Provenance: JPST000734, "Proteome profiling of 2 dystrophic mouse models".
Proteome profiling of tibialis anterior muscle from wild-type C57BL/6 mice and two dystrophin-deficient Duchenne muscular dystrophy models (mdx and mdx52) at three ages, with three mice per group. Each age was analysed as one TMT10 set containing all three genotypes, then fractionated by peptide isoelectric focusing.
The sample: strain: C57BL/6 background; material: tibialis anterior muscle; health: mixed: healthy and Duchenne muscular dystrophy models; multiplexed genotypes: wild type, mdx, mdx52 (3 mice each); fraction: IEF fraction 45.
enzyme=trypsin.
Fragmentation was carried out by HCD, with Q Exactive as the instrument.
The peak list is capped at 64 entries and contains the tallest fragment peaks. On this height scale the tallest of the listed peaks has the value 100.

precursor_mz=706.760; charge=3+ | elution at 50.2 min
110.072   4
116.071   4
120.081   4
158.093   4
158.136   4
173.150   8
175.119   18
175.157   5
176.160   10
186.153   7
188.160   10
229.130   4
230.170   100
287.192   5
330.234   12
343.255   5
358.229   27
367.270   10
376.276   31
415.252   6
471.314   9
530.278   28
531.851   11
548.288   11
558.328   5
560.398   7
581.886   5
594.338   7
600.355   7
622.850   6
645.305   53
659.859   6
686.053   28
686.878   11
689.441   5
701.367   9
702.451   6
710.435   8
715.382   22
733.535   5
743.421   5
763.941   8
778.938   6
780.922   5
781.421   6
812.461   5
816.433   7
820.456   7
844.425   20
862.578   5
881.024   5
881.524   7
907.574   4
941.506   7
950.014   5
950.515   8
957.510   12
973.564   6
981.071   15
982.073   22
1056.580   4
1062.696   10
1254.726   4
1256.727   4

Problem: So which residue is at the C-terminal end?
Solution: Lysine (K).

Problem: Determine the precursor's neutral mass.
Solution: A neutral mass of 2117.258 Da follows from (m/z − 1.00728) × 3.

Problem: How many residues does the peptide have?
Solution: 12 residues.

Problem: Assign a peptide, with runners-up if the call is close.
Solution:
#1 [TMT6plex]-QLEDELVSLQ[Deamidated]K[TMT6plex]K[TMT6plex], probability 99%

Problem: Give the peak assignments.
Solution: {"376.276": "y1", "733.535": "y2", "367.270": "y2++", "862.578": "y3", "1062.696": "y5", "531.851": "y5++", "702.451": "y8++", "881.024": "y11++", "358.229": "b1", "471.314": "b2", "600.355": "b3", "715.382": "b4", "844.425": "b5", "957.510": "b6", "1056.580": "b7", "330.234": "a1", "816.433": "a5", "230.170": "intact tag", "881.524": "y11++ iso1"}

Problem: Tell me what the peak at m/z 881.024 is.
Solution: m/z 881.024 is labelled y11++, which refers to the last 11 residues (LEDELVSLQKK), charge 2+.